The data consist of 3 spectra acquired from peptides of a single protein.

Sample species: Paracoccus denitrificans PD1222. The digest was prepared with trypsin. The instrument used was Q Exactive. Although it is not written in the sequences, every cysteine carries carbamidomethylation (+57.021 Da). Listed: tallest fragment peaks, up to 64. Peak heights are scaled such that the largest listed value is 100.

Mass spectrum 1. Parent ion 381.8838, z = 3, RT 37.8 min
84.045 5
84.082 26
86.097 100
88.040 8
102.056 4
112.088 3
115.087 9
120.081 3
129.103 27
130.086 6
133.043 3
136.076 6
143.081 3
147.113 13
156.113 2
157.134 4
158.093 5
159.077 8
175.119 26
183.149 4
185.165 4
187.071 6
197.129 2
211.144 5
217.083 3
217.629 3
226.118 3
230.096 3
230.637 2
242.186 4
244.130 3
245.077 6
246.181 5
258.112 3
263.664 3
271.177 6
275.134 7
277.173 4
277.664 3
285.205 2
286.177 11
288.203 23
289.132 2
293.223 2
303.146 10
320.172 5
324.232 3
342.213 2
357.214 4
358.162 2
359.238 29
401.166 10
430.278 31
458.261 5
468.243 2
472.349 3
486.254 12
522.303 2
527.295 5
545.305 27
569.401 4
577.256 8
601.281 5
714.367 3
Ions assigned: [(86.097, "Imm-L/I"), (430.278, "y4"), (359.238, "y3"), (545.305, "y5"), (84.082, "Imm-K-NH3"), (175.119, "y1"), (288.203, "y2"), (486.254, "b4"), (115.087, "int. AA-CO"), (159.077, "int. DA-CO"), (88.040, "Imm-D"), (187.071, "int. DA"), (245.077, "int. DE"), (271.177, "y2-NH3"), (84.045, "Imm-E-H2O"), (458.261, "a4"), (527.295, "y5-H2O"), (158.093, "y1-NH3"), (242.186, "b2"), (357.214, "b3"), (102.056, "Imm-E"), (217.083, "int. DE-CO"), (112.088, "Imm-R-NH3"), (714.367, "b6"), (143.081, "int. AA"), (244.130, "int. KD"), (468.243, "b4-H2O"), (342.213, "y3-NH3"), (358.162, "int. DEI")]
Possible peptides:
1. LKDEIDAALR - 0.98

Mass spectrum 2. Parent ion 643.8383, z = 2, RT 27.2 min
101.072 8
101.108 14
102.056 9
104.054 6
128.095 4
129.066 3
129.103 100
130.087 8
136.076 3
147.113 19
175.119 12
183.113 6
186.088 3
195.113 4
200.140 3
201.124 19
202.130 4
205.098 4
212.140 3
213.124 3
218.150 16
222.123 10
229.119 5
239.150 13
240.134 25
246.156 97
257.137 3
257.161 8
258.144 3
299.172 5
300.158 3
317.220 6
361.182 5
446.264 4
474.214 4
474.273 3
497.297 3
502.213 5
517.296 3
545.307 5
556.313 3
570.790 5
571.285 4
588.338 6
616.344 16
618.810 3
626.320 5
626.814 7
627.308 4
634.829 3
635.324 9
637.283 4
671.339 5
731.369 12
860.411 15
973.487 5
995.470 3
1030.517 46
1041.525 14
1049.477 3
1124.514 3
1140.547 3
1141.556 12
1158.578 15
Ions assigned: [(246.156, "y2"), (1030.517, "y10"), (240.134, "b2-NH3"), (201.124, "int. LD-CO"), (616.344, "y6"), (860.411, "y8"), (1158.578, "y11"), (101.108, "a1"), (1041.525, "b10"), (239.150, "b2-H2O"), (175.119, "y1"), (1141.556, "y11-NH3"), (731.369, "y7"), (102.056, "Imm-E"), (635.324, "p-NH3^2"), (101.072, "Imm-Q"), (257.161, "b2"), (671.339, "b6"), (973.487, "y9"), (545.307, "y5"), (229.119, "int. LD"), (361.182, "y3"), (570.790, "y11-H2O^2"), (299.172, "int. QGL"), (571.285, "y11-NH3^2"), (186.088, "int. QG"), (634.829, "p-H2O^2"), (556.313, "b5"), (300.158, "y6-NH3^2"), (474.273, "y4")]
Possible peptides:
1. KQGLEDAALDAR - 0.99

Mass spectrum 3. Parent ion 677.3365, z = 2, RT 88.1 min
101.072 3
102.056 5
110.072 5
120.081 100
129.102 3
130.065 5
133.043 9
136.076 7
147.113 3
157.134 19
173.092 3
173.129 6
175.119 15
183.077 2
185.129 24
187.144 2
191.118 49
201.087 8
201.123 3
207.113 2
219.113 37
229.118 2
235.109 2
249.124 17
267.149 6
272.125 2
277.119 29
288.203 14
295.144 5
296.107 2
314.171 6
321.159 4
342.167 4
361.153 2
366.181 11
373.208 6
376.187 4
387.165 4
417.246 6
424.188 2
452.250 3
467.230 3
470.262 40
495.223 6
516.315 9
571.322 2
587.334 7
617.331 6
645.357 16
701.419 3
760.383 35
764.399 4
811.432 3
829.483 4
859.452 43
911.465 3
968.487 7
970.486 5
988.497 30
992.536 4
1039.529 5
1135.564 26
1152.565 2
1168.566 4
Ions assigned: [(120.081, "Imm-F"), (191.118, "a2"), (859.452, "y7"), (219.113, "b2"), (760.383, "y6"), (988.497, "y8"), (277.119, "int. FE"), (1135.564, "y9"), (249.124, "int. FE-CO"), (645.357, "y5"), (175.119, "y1"), (288.203, "y2"), (366.181, "b3"), (516.315, "y4"), (267.149, "int. FF-CO"), (495.223, "b4"), (417.246, "y3"), (102.056, "Imm-E"), (970.486, "y8-H2O"), (295.144, "int. FF"), (376.187, "int. FEV"), (467.230, "a4"), (201.123, "int. EV-CO"), (424.188, "int. FFE"), (229.118, "int. EV")]
Possible peptides:
1. AFFEVDEVELR - 0.99
Probably co-isolated: LAEAGFFFPPEK, 2+, precursor 676.85. Ions: y1 147.113, b2 185.129, b3 314.171, y3 373.208, y4 470.262, y5 617.331, y6 764.399, y7 911.465, y8 968.487, y9 1039.529, y10 1168.566

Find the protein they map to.
Phenylalanine--tRNA ligase alpha subunit (pheS, A1B4B8).

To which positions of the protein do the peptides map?
LKDEIDAALR (63-72), KQGLEDAALDAR (75-86), AFFEVDEVELR (240-250).

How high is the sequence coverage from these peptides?
The protein has 360 residues and they cover 33 of them (9%).